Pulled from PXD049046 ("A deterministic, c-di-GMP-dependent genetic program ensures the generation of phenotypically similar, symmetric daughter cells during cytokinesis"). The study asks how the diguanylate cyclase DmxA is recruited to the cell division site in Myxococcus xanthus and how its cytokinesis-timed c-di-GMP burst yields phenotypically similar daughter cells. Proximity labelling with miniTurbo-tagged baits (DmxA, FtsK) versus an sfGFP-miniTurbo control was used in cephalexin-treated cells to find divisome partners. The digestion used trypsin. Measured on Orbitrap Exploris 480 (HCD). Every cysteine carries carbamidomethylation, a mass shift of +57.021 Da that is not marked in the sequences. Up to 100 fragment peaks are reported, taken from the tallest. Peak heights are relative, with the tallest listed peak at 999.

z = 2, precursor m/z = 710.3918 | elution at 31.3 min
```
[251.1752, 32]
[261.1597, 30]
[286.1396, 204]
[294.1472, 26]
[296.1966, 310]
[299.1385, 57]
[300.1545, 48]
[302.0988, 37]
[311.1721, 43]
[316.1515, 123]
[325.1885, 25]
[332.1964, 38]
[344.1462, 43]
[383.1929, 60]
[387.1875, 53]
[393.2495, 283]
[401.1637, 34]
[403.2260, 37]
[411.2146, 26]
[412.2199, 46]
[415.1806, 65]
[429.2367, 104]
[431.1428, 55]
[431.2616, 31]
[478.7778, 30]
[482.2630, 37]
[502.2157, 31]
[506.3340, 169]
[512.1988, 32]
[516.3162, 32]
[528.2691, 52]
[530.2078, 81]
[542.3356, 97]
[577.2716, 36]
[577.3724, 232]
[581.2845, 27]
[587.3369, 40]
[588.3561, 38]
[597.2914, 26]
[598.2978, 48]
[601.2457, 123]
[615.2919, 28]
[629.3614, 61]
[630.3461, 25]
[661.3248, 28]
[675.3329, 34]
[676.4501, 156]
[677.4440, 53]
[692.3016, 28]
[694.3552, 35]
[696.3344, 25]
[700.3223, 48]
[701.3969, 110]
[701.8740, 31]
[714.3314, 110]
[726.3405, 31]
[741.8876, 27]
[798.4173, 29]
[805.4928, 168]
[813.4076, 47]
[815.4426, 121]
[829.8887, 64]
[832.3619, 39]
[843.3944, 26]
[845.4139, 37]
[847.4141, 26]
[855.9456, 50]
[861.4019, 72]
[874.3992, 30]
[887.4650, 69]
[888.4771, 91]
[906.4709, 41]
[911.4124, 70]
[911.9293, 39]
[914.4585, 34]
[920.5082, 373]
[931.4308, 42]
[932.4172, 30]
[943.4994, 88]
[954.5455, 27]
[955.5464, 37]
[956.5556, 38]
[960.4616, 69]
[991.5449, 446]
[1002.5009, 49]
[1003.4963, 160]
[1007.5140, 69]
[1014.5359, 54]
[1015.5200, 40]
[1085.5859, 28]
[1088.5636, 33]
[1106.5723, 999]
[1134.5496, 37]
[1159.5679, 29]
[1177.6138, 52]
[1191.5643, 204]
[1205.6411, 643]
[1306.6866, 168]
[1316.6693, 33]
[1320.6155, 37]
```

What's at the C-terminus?
Lysine, K.

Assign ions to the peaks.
[(261.1597, "int(LF)"), (286.1396, "int(VDA)"), (296.1966, "b3-H2O"), (300.1545, "int(EVA)"), (302.0988, "int(DAD)"), (316.1515, "int(TVD)"), (332.1964, "int(ALF)"), (344.1462, "int(DEV)"), (387.1875, "int(TVDA)"), (393.2495, "y3"), (401.1637, "int(VDAD)"), (415.1806, "int(ADEV)"), (429.2367, "b4"), (431.1428, "int(DADE)"), (482.2630, "b5-H2O"), (506.3340, "y4"), (577.3724, "y5"), (597.2914, "b6-H2O"), (615.2919, "b6"), (701.8740, "prec-NH3²⁺"), (726.3405, "b7-H2O"), (805.4928, "y7"), (914.4585, "b9"), (920.5082, "y8"), (991.5449, "y9"), (1088.5636, "y10-H2O"), (1106.5723, "y10"), (1205.6411, "y11"), (1306.6866, "y12")]

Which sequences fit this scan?
LTVDADEVALFVK
Match probability: 0.99

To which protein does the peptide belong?
SPFH domain-containing protein (HNV28_27970, A0A4Y6CEV3), residues 41 to 53; it is shared, with other genes numbering 1.

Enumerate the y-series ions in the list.
y3, y4, y5, y7, y8, y9, y10, y11 and y12.